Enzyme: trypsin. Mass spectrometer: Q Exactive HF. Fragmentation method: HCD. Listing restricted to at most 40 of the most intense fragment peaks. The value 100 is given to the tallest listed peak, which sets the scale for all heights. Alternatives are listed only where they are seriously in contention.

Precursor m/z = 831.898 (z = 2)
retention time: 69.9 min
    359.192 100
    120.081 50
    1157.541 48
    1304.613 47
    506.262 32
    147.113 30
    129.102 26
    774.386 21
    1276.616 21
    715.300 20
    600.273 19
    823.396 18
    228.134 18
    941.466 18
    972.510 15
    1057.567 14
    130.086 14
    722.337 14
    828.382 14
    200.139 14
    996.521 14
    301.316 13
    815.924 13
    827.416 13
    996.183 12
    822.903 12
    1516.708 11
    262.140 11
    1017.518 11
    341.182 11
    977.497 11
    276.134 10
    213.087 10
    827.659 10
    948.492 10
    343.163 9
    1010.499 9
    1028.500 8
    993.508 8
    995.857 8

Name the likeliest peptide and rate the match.
  DRVNDDLISEFPDK (prob. 99%)

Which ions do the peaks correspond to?
120.081 is immonium F | 129.102 is y1-H2O | 130.086 is y1-NH3 | 147.113 is y1 | 213.087 is int PD | 262.140 is y2 | 341.182 is y3-H2O | 359.192 is y3 | 506.262 is y4 | 600.273 is b5 | 715.300 is b6 | 722.337 is y6 | 774.386 is y13(2+) | 822.903 is precursor-H2O(2+) | 823.396 is precursor-NH3(2+) | 828.382 is b7 | 941.466 is b8 | 1028.500 is b9 | 1157.541 is b10 | 1276.616 is a11 | 1304.613 is b11

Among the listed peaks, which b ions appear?
b5, b6, b7, b8, b9, b10 and b11.

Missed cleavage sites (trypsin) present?
1, on the C-terminal side of R2.